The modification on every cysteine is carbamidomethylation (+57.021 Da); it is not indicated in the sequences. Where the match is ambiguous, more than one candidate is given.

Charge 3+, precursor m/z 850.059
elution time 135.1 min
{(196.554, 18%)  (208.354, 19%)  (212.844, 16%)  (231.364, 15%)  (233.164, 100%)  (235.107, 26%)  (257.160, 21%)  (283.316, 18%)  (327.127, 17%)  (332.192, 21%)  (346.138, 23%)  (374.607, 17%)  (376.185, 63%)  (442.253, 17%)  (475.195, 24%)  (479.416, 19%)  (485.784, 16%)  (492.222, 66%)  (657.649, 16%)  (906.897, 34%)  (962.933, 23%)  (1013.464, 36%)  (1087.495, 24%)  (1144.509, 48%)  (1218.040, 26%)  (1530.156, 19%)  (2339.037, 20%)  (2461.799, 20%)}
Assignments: 332.19 y3, 492.22 y4, 962.93 y17^2+, 1013.46 y18^2+, 1144.51 y20^2+, 1218.04 y21^2+, 376.19 b3, 257.16 y2-H2O, 475.20 y4-NH3, 233.16 a2
Proposed peptide: IFDFTLSDTDMDRLSALDCGQK
Confidence: 90%
Competing matches: n/a
Theoretical neutral mass: 2547.1621 Da; Explained intensity: 55%; Bond coverage: 7 of 21; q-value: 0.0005; Residues whose order the peaks leave open: L6-D18, G20-K22

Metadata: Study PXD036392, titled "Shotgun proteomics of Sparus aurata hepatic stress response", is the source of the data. Sample species: Sparus aurata. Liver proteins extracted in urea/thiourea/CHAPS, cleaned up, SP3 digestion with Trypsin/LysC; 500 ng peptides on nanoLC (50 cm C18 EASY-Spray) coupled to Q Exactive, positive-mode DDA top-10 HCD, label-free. Sample details: material: liver; trial: net handling; time: 45 days. The peptides come from proteins digested with trypsin. Acquisition instrument: Q Exactive.